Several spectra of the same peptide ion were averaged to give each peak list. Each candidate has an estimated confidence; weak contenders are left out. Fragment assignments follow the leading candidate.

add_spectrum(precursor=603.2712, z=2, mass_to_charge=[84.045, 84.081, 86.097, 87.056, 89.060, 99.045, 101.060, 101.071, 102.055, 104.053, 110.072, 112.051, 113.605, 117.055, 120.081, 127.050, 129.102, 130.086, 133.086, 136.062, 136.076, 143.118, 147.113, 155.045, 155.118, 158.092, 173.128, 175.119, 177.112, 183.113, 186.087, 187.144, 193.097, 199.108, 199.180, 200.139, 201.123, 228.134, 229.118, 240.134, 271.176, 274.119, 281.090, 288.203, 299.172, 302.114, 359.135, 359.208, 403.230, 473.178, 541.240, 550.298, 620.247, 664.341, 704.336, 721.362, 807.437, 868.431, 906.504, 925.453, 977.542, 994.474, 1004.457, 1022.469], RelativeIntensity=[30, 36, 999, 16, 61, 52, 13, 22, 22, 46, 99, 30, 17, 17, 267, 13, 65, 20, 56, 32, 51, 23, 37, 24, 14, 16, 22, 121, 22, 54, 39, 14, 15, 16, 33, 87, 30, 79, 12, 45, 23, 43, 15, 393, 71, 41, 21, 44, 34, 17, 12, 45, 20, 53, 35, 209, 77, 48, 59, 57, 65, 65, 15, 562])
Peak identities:
175.119: y1
288.203: y2
403.230: y3
550.298: y4
664.341: y5
721.362: y6
868.431: y7
925.453: y8
281.090: b2
158.092: y1-NH3
271.176: y2-NH3
704.336: y6-NH3
994.474: y9-H3PO4
183.113: b2-H3PO4
240.134: b3-H3PO4
201.123: internal DL-CO
229.118: internal DL
86.097: L/I immonium
87.056: N immonium
120.081: F immonium
Best candidate: LS[Phospho]GFGNFDLR
Conf.: 0.99
Modified residues: phosphorylation on S2; Share of listed intensity explained: 54%; Species: Escherichia coli

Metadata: The sample was sourced from Escherichia coli. Fragmented by HCD.